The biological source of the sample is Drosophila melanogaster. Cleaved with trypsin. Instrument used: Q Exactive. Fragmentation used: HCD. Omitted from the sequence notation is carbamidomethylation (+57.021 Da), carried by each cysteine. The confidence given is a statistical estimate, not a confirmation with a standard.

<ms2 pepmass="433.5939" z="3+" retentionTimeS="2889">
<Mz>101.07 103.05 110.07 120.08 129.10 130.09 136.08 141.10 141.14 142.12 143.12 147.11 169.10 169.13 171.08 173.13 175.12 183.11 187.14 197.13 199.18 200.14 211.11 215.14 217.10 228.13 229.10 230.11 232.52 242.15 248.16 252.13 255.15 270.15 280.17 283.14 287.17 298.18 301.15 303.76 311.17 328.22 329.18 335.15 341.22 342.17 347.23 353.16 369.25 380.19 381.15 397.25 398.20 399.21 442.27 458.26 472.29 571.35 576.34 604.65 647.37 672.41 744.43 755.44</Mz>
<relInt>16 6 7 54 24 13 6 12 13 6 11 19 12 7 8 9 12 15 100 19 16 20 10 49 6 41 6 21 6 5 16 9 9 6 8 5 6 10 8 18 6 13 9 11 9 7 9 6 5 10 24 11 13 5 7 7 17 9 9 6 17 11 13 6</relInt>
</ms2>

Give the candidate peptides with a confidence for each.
{"TLLNIPATQVTK": 0.99}

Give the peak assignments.
101.07: Q immonium, 129.10: y1-H2O+, 130.09: y1-NH3+, 147.11: y1+, 187.14: a2+, 197.13: b2-H2O+, 215.14: b2+, 248.16: y2+, 252.13: internal PAT-H2O, 270.15: internal PAT, 283.14: internal ATQ-H2O, 301.15: internal ATQ, 311.17: internal TQV-H2O, 328.22: b3+, 329.18: internal TQV, 347.23: y3+, 398.20: internal PATQ, 442.27: b4+, 458.26: y4-NH3+, 576.34: y5+, 647.37: y6+, 744.43: y7+

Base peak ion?
Assignment for m/z 187.14: a2+, i.e. the first 2 residues (TL), charge 1+, minus CO.

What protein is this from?
Mitochondrial-processing peptidase subunit beta (UQCR-C1, Q9VFF0), residues 34 to 45.